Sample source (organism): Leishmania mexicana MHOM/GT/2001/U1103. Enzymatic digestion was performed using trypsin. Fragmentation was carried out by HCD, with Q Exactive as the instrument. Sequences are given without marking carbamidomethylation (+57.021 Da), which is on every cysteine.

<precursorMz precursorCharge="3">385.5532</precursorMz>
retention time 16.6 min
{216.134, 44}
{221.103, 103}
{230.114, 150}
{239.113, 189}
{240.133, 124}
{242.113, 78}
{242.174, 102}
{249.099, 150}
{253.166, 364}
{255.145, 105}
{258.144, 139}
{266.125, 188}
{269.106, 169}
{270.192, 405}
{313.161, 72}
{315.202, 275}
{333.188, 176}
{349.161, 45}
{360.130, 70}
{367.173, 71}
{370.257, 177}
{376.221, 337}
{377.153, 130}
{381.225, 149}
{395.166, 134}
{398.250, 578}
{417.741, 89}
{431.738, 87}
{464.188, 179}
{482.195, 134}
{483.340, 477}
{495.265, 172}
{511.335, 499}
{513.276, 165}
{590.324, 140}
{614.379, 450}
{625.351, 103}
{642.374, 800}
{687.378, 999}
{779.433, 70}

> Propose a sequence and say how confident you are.
LRQLMHTQK, 0.99

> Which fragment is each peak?
ion	m/z
b5	642.374
b3	398.250
b4	511.335
a4	483.340
a5	614.379
b2	270.192
b2-NH3	253.166
y3	376.221
internal HT	239.113
a3	370.257
y4-H2O	495.265
internal MH	269.106
y4	513.276
internal TQ	230.114
b3-NH3	381.225
y2-NH3	258.144
b5-NH3	625.351
internal HT-H2O	221.103
b7-H2O++	431.738
internal HTQ	367.173
b6	779.433
internal HTQ-H2O	349.161
Further peaks fit a co-eluting peptide: HQESVGSKPGSLSAR, charge 4, m/z 385.70; its peaks: b2 266.125, y3 333.188, b3 395.166, b4 482.195, y6 590.324, y7 687.378